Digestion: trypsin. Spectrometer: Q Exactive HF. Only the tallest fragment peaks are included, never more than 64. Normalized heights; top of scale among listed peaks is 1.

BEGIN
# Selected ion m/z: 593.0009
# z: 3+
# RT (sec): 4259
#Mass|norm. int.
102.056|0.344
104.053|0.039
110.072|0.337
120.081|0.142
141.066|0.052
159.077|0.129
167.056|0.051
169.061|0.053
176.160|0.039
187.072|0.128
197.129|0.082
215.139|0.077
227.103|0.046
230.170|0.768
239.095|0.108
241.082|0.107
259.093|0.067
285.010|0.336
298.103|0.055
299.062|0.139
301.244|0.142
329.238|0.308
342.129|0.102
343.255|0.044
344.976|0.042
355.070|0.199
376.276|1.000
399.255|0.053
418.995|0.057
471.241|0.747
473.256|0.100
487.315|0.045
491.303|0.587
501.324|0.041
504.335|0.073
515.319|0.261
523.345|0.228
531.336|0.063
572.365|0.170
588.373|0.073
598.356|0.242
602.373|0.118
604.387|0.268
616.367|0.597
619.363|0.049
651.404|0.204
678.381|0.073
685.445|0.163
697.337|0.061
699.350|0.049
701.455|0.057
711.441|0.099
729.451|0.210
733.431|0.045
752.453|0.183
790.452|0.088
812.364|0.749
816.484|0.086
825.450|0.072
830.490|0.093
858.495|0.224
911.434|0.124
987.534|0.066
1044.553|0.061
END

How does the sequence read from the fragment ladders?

The neutral mass is 1775.981 Da for the 3+ precursor at m/z 593.0009.

y ladder (C-terminus first), start = water + proton (19.018):
y1 376.276: +357.258 = K(+229.16)
y2 491.303: +115.027 = D
y3 604.387: +113.084 = L/I
y4 733.431: +129.044 = E
y5 790.452: +57.021 = G
Final y -> MH+: 986.54 = an unread stretch

Take a proton (1.007) as the start and read the b series from the N-terminus:
b1 329.238: +328.231 = V with the terminal +229.16
b2 515.319: +186.081 = W
b3 616.367: +101.048 = T
b4 729.451: +113.084 = L/I
b5 858.495: +129.044 = E
b6 987.534: +129.039 = E
b7 1044.553: +57.019 = G

The peptide in the match is [+229.1629]-VWTIEEGELDK[+229.1629], at 1775.971 Da by calculation. Caveat: nothing in these steps tells L from I.

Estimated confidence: 99%
Peaks accounted for:
376.276	y1
230.170	intact tag
616.367	b3
491.303	y2
102.056	E immonium
329.238	b1
604.387	y3
515.319	b2
598.356	b3-H2O
858.495	b5
729.451	b4
301.244	a1
711.441	b4-H2O
790.452	y5
588.373	a3
987.534	b6
1044.553	b7
701.455	a4
733.431	y4
Another precursor seems to contribute: [+229.1629]-LTGAIMHFGNMK[+229.1629], 3+, precursor 593.34. Ions: b3 501.324, b4 572.365, y4 678.381, b5 685.445, b6 816.484, y5 825.450